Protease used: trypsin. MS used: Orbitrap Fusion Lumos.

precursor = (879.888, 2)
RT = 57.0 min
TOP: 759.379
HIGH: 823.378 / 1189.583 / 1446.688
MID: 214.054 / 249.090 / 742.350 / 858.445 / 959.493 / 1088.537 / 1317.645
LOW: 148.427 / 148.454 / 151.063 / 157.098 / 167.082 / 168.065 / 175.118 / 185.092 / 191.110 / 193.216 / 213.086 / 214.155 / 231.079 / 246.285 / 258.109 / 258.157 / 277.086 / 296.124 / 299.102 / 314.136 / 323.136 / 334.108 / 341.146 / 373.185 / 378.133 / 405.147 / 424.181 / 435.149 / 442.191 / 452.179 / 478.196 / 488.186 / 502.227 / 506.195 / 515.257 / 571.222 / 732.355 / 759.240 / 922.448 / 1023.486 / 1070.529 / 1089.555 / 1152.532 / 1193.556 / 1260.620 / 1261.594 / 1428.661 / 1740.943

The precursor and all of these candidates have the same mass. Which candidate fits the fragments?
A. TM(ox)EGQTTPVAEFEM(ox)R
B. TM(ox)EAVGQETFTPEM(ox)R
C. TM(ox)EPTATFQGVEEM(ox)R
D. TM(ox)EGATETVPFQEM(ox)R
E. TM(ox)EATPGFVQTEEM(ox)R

Select D (TM(ox)EGATETVPFQEM(ox)R).

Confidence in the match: almost certain, 99%
Fragment matches:
y1: 175.118
b2-CH4SO: 185.092
b2-H2O: 231.079
b2: 249.090
y2-CH4SO: 258.157
b3-CH4SO: 314.136
b3: 378.133
b4: 435.149
b5-CH4SO: 442.191
a5: 478.196
b5-H2O: 488.186
b5: 506.195
y4-CH4SO: 515.257
y6-CH4SO: 759.379
y6: 823.378
y7-CH4SO: 858.445
y7: 922.448
y8-CH4SO: 959.493
y8: 1023.486
y9-CH4SO: 1088.537
y9: 1152.532
y10-CH4SO: 1189.583
y11-CH4SO: 1260.620
y12-CH4SO: 1317.645
y13-CH4SO: 1446.688